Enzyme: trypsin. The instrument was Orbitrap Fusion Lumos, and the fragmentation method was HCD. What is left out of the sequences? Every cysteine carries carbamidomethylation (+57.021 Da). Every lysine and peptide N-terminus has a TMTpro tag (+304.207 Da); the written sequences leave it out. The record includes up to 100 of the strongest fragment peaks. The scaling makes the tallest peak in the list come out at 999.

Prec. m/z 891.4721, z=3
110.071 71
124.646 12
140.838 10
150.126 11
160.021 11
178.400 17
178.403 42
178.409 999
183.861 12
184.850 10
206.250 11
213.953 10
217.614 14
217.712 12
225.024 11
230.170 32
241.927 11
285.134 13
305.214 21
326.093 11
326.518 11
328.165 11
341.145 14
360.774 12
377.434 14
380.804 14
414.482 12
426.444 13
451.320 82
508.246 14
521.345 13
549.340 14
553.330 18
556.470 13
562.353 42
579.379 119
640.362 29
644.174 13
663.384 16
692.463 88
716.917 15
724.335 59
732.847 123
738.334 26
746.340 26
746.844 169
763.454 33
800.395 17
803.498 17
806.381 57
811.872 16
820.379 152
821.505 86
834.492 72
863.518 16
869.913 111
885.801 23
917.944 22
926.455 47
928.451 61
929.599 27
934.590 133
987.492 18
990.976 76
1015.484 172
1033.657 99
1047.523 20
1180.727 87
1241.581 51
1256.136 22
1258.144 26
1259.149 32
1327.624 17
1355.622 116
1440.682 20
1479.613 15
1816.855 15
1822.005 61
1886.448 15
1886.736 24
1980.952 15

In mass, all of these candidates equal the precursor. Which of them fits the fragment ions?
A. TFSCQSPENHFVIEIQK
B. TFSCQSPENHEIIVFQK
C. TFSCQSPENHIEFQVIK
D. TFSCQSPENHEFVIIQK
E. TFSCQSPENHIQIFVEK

A, which is TFSCQSPENHFVIEIQK.

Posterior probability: 0.99
Fragment annotation: 451.320: y1 | 579.379: y2 | 692.463: y3 | 821.505: y4 | 934.590: y5 | 1033.657: y6 | 1180.727: y7 | 553.330: b2 | 640.362: b3 | 800.395: b4 | 928.451: b5 | 1015.484: b6 | 1241.581: b8 | 1355.622: b9 | 746.844: b10++ | 820.379: b11++ | 869.913: b12++ | 926.455: b13++ | 1980.952: b14 | 990.976: b14++ | 1047.523: b15++ | 562.353: y2-NH3 | 803.498: y4-H2O | 738.334: b10-NH3++ | 811.872: b11-NH3++ | 917.944: b13-NH3++ | 987.492: a6 | 1327.624: a9 | 885.801: prec-NH3+++ | 285.134: int HF | 341.145: int PEN | 110.071: imm H | 305.214: whole tag